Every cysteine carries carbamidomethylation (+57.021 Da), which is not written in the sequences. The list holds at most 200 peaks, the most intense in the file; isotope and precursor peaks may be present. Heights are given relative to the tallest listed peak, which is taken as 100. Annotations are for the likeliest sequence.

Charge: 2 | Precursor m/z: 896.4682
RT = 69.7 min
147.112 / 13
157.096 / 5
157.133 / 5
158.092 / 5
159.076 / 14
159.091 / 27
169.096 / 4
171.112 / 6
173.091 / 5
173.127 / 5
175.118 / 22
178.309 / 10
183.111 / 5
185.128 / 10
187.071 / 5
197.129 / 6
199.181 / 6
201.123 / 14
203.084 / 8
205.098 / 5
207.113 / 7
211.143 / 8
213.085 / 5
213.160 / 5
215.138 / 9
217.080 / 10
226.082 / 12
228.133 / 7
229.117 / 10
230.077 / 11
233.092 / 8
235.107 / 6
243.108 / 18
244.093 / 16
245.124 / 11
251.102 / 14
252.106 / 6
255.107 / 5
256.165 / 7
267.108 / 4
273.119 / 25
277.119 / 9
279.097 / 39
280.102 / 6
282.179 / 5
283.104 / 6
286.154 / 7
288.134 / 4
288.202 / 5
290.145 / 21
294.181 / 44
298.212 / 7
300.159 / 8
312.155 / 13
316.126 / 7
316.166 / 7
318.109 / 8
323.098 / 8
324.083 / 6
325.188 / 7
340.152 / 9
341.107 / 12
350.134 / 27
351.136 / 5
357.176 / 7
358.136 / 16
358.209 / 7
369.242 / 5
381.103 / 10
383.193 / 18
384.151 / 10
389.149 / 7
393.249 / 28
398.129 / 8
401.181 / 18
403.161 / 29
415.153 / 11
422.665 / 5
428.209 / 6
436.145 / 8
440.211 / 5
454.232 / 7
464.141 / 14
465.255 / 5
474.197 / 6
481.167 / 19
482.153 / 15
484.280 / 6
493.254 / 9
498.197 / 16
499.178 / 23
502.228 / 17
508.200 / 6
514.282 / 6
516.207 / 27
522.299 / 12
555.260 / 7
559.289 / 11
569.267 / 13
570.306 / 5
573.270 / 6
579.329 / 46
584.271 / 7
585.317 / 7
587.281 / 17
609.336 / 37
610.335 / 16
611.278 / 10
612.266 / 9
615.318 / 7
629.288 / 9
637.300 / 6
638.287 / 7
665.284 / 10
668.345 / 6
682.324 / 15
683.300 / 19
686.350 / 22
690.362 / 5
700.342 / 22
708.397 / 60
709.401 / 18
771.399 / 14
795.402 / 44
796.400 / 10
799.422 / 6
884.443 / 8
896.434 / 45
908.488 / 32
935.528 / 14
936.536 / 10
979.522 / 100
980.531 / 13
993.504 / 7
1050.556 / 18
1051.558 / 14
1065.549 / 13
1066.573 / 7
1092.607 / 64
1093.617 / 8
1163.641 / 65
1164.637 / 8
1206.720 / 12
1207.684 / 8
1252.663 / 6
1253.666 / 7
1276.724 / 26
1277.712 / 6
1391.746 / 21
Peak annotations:
147.112	y1
294.181	y2
393.249	y3
579.329	y4
795.402	y6
908.488	y7
979.522	y8
1092.607	y9
1163.641	y10
1276.724	y11
516.207	b5
629.288	b6
884.443	b9
690.362	y5-H2O
498.197	b5-H2O
499.178	b5-NH3
611.278	b6-H2O
612.266	b6-NH3
683.300	b7-NH3
256.165	internal AIA
298.212	internal LAI
403.161	internal SEW
502.228	internal SEWV
159.091	immonium W
796.400	y6 iso1
980.531	y8 iso1
1093.617	y9 iso1
1164.637	y10 iso1
Top candidate: SGNQELAIALSEWVFK (95%)
Precursor mass error: +0.9 ppm; Bonds covered: 10 of 15; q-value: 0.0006; Precursor neutral mass: 1790.922 Da; Order not fixed by the main ion series: S1-E5, S11-E12

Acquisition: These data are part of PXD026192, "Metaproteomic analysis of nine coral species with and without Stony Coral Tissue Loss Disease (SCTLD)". Metaproteomic survey of the coral holobiont in nine reef-building coral species sampled as apparently healthy colonies or colonies with Stony Coral Tissue Loss Disease (SCTLD), to find molecular traits of disease progression shared across species. The runs here cover six species. For digestion, trypsin was used. Data were collected on Orbitrap Fusion Lumos.